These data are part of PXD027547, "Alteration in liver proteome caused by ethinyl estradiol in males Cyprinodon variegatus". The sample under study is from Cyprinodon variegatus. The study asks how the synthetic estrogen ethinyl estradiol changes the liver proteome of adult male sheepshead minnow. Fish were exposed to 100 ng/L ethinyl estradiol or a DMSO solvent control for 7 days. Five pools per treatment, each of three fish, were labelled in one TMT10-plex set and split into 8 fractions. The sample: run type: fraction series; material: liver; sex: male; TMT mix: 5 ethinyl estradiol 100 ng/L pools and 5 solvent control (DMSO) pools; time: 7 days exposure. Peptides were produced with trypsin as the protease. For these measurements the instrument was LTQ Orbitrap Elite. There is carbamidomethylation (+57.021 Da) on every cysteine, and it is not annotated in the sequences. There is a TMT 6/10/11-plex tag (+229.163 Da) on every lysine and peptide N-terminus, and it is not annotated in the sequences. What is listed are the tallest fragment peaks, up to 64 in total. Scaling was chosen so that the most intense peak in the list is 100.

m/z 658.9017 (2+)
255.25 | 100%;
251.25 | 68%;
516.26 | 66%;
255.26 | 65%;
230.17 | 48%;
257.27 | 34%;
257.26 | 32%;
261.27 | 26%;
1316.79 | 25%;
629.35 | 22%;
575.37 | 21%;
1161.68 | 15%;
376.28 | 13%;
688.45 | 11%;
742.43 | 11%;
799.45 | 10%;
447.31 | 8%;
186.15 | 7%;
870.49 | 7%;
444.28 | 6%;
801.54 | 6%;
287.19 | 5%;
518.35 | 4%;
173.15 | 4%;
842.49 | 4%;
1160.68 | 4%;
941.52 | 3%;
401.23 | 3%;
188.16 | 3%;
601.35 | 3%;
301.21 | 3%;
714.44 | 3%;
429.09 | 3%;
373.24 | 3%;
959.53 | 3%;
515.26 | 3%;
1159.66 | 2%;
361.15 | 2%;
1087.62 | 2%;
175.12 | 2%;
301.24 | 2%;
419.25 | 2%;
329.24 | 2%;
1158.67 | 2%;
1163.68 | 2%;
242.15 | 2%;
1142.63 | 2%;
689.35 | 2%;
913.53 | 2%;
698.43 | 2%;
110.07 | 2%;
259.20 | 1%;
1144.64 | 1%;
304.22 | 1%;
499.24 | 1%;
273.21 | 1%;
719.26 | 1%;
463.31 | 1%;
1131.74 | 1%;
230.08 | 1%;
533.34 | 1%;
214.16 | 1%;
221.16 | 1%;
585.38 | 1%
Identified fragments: [(230.17, "intact tag"), (242.15, "IGA internal"), (259.20, "a1"), (287.19, "b1"), (373.24, "a2"), (376.28, "y1"), (401.23, "b2"), (447.31, "y2"), (499.24, "b3-17"), (516.26, "b3"), (518.35, "y3"), (575.37, "y4"), (601.35, "a4"), (629.35, "b4"), (688.45, "y5"), (714.44, "a5"), (742.43, "b5"), (799.45, "b6"), (801.54, "y6"), (842.49, "a7"), (870.49, "b7"), (913.53, "a8"), (941.52, "b8"), (1316.79, "prec")]
Proposed peptides:
- GNDIIGAAK, 0.99
Modifications: only the fixed ones; Elemental formula: C52[13C]8H103N13[15N]2O17; Calculated monoisotopic mass: 1315.7865 Da; Precursor mass error: +1.7 ppm; Intensity explained: 41%; Backbone bonds with an ion: 8 of 8; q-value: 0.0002; Protein's organism: Cyprinodon variegatus